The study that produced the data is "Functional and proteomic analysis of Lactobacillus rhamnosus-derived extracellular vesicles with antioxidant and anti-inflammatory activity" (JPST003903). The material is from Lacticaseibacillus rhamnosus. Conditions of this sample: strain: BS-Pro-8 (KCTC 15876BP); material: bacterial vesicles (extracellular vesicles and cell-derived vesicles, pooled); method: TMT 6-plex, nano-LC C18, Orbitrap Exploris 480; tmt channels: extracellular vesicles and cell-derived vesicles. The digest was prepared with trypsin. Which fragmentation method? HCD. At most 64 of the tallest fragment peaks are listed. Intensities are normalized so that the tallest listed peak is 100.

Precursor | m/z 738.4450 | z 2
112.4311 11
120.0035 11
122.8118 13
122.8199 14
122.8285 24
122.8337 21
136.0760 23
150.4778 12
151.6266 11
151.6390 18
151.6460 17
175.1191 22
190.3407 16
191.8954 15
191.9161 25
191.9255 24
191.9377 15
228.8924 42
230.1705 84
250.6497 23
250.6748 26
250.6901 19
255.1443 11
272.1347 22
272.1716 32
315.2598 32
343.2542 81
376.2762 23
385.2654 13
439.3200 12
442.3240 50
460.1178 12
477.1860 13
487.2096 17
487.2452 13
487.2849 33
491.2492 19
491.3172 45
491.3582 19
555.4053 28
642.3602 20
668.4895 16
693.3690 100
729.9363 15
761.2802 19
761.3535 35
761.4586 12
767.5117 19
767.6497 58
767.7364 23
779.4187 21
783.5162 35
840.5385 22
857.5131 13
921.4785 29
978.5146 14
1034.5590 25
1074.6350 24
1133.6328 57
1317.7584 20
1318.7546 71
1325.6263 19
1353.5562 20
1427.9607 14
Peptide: [TMT6plex]-IVLLDGYALNR
How sure: 99%
Mods: a TMT 6/10/11-plex tag on the N-terminus
Molecular formula: C65[13C]4H115N16[15N]O18
Theoretical neutral mass: 1474.8711 Da
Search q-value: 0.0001
Observed mass: 1474.875 Da
Assignments: imm Y 136.08, y1 175.12, whole tag 230.17, y2-NH3 272.13, a1 315.26, b1 343.25, b2 442.32, b3 555.41, b4 668.49, y6 693.37, parent-NH3(2+) 729.94, b5 783.52, b6 840.54, y8 921.48, y9 1034.56, b8 1074.64, y10 1133.63